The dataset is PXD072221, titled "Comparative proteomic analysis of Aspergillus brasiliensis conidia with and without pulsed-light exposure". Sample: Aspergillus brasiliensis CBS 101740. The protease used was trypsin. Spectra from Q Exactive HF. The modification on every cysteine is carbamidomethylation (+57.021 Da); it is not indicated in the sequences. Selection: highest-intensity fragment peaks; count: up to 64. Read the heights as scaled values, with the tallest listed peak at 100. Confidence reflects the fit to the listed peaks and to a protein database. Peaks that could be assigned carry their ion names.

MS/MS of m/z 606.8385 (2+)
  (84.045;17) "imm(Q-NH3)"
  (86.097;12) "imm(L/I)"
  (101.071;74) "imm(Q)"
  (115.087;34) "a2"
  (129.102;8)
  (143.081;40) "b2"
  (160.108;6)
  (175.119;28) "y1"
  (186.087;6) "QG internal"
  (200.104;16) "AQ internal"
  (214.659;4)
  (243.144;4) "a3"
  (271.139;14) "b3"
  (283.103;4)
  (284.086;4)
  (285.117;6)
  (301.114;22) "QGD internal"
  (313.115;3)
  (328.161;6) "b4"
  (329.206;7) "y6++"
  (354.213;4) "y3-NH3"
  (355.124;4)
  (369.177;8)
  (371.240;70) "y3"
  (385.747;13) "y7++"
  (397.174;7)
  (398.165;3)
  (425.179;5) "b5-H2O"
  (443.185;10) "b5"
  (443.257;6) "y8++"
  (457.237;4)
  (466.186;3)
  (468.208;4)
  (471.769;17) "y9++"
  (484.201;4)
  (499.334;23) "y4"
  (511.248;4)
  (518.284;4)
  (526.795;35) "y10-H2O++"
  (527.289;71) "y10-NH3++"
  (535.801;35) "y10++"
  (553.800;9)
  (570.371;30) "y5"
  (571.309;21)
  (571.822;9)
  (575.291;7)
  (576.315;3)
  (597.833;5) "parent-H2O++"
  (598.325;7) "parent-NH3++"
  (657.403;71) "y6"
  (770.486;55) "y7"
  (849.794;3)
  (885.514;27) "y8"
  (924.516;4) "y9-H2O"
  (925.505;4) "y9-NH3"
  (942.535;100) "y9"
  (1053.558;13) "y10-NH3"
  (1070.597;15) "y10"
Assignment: AAQGDLSAKPVR, probability 0.99
Formula: C51H89N17O17
Monoisotopic mass: 1211.6622 Da
Organism: Aspergillus brasiliensis
Neutral mass: 1211.662 Da
Residues whose order the peaks leave open: P10-V11